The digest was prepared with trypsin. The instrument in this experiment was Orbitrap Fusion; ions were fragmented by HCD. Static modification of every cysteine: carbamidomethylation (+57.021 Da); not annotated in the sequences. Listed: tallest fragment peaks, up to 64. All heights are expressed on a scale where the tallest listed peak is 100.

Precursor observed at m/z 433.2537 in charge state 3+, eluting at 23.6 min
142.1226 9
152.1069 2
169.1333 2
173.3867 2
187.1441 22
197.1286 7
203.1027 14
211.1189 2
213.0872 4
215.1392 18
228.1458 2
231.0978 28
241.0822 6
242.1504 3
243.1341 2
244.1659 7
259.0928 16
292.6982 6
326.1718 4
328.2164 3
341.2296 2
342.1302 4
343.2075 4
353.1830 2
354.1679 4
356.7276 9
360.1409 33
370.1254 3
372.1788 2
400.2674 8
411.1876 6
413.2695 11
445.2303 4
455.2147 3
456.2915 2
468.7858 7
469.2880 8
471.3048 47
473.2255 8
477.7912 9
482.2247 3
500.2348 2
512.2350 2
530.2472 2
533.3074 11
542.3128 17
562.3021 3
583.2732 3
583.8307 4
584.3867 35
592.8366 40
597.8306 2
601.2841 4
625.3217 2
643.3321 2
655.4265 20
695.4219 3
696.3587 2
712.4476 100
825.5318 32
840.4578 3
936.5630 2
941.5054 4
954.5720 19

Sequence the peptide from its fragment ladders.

Precursor m/z 433.2537, charge 3+, neutral mass 1296.739 Da.

We read the y series from the C-terminus, starting from water plus a proton (19.018):
y2 244.1659: +225.1481 = tentatively K + P, order unknown
y3 400.2674: +156.1015 = R
y4 471.3048: +71.0374 = A
y5 584.3867: +113.0819 = L/I
y6 655.4265: +71.0398 = A
y7 712.4476: +57.0211 = G
y8 825.5318: +113.0842 = L/I
y9 954.5720: +129.0402 = E
Intact peptide (MH+) less the final y ion: 343.17 = a stretch of undetermined residues

Here is the b series, read from the N-terminus and starting from a proton (1.007):
b2 215.1392: +214.1319 = tentatively L/I + T, order unknown
b4 473.2255: +258.0863 = perhaps E + E
b6 643.3321: +170.1066 = tentatively A + V, or G + L/I, order unknown

Given the precursor mass, the b ion at 215.1392 and the y ion at 954.5720 break bonds that are 129.04 apart: E

These steps get as far as <214.1319>EELGALAR<225.1481>, leaving the gaps open. Read L as L or I.

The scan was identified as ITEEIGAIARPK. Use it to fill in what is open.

The gap of 214.1319 is IT, calculated 214.132.
The gap of 225.1481 is PK, calculated 225.148.
Peptide mass: 1296.740 Da (calculated).

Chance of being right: 99%
Fragment matches: a2 at 187.14, b2-H2O at 197.13, TE-CO internal at 203.10, TE-H2O internal at 213.09, b2 at 215.14, AR internal at 228.15, TE internal at 231.10, EE-H2O internal at 241.08, IGA internal at 242.15, EI internal at 243.13, y2 at 244.17, EE internal at 259.09, y5(2+) at 292.70, b3-H2O at 326.17, y6(2+) at 328.22, IAR internal at 341.23, TEE-H2O internal at 342.13, EEI-H2O internal at 354.17, y7(2+) at 356.73, TEE internal at 360.14, EEI internal at 372.18, y3 at 400.27, y8(2+) at 413.27, a4 at 445.23, b4-H2O at 455.21, y9-H2O(2+) at 468.79, y9-H2O(2+)+i at 469.29, y4 at 471.30, b4 at 473.23, y9(2+) at 477.79, y10-H2O(2+) at 533.31, y10(2+) at 542.31, y11-H2O(2+) at 583.83, y5 at 584.39, y11(2+) at 592.84, b6-H2O at 625.32, b6 at 643.33, y6 at 655.43, y7-NH3 at 695.42, b7-H2O at 696.36, y7 at 712.45, y8 at 825.53, y9-H2O at 936.56, y9 at 954.57